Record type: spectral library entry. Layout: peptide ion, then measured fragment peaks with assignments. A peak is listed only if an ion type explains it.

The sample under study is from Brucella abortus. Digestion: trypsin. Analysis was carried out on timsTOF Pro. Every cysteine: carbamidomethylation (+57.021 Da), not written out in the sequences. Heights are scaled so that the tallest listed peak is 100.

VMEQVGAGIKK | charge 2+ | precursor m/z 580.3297
```text
203.121 / 5 "a2"
231.117 / 5 "b2"
233.097 / 2 "ME-CO internal"
240.098 / 3 "EQ-H2O internal"
258.109 / 5 "EQ internal"
261.090 / 4 "ME internal"
275.208 / 6 "y2"
285.157 / 2 "QVG internal"
299.171 / 3 "GAGI internal"
357.178 / 3 "EQV internal"
360.158 / 10 "b3"
370.246 / 4 "AGIK internal"
388.292 / 2 "y3"
389.148 / 12 "MEQ internal"
445.313 / 11 "y4"
460.226 / 4 "a4"
488.216 / 15 "b4"
516.351 / 12 "y5"
522.281 / 3 "y10-NH3++"
559.293 / 4 "a5"
571.322 / 5 "precursor-H2O++"
573.373 / 87 "y6"
587.286 / 7 "b5"
672.441 / 55 "y7"
715.349 / 2 "b7"
772.369 / 4 "b8"
800.499 / 43 "y8"
885.451 / 2 "b9"
911.532 / 36 "y9-H2O"
929.541 / 99 "y9"
1043.558 / 8 "y10-NH3"
1060.584 / 75 "y10"
1159.652 / 100 "precursor"
```
Estimated confidence: very high

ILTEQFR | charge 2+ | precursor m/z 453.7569
```text
227.180 / 4 "b2"
359.160 / 4 "TEQ internal"
433.220 / 4 "y3-NH3"
439.249 / 5 "b4-H2O"
450.253 / 4 "y3"
562.275 / 6 "y4-NH3"
579.289 / 16 "y4"
680.337 / 100 "y5"
793.425 / 15 "y6"
```
Estimated confidence: high